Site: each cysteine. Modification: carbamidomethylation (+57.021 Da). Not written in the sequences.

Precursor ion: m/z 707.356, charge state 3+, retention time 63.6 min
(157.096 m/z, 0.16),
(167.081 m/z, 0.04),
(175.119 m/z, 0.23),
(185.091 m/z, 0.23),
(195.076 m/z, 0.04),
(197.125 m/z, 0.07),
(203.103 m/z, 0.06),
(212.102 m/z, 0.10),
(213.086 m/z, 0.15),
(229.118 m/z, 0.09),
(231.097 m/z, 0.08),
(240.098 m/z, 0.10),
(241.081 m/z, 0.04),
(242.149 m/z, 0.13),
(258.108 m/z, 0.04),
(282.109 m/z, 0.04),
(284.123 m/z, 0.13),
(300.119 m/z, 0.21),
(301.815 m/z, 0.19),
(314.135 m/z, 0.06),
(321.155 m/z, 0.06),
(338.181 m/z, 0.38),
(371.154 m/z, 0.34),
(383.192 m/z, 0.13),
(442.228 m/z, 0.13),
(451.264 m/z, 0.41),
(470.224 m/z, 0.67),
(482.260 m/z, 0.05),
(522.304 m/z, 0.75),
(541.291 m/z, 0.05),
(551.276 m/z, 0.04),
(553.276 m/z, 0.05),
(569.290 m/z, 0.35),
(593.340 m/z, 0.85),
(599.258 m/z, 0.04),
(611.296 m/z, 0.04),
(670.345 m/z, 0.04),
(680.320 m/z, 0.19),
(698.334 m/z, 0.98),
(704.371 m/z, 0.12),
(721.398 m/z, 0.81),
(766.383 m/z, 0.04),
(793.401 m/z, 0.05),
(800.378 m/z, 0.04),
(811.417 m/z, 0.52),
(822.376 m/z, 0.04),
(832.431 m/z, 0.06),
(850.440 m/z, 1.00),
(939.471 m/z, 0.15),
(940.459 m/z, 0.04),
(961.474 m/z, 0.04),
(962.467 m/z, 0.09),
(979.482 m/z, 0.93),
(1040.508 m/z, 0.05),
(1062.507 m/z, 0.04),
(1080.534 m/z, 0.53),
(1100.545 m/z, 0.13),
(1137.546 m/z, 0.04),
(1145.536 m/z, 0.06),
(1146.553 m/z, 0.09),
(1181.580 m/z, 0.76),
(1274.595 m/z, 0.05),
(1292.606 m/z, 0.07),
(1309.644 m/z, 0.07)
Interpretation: SPDAVVEIQTTEEQAALYR
Match confidence: 0.99
Runners-up: -
Mods: none | Molecular formula: C91H146N24O34 | Monoisotopic mass: 2119.0433 Da | Cleavages seen: 17 of 18 | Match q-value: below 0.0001 | From protein: Peroxisomal hydratase-dehydrogenase-epimerase (SMACR_09269, A0A8S8ZHD1) | Location: 781-799 | Taxon: Sordaria macrospora | Precursor neutral mass: 2119.046 Da
Assignments: 157.096: a2, 167.081: b2-H2O, 175.119: y1, 185.091: b2, 203.103: int. TT, 213.086: int. PD, 229.118: int. VE, 231.097: int. TE, 240.098: int. EQ-H2O, 242.149: int. IQ, 258.108: int. EQ, 282.109: b3-H2O, 284.123: int. PDA, 300.119: b3, 321.155: y2-NH3, 338.181: y2, 371.154: b4, 383.192: int. PDAV, 442.228: a5, 451.264: y3, 470.224: b5, 482.260: int. PDAVV, 522.304: y4, 551.276: b6-H2O, 569.290: b6, 593.340: y5, 680.320: b7-H2O, 698.334: b7, 704.371: y6-NH3, 721.398: y6, 793.401: b8-H2O, 811.417: b8, 832.431: y7-H2O, 850.440: y7, 939.471: b9, 961.474: y8-H2O, 962.467: y8-NH3, 979.482: y8, 1062.507: y9-H2O, 1080.534: y9, 1181.580: y10, 1292.606: y11-NH3, 1309.644: y11

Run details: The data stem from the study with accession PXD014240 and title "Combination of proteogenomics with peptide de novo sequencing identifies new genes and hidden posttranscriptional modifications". Taxonomy: Sordaria macrospora. Recorded for this sample: strain: R19027 (wild type); genotype: wild type; genome: PRJNA391581; material: mycelium; time: 7 days; medium: BMM liquid medium; method: trypsin digestion, pH 8. Proteolysis: trypsin.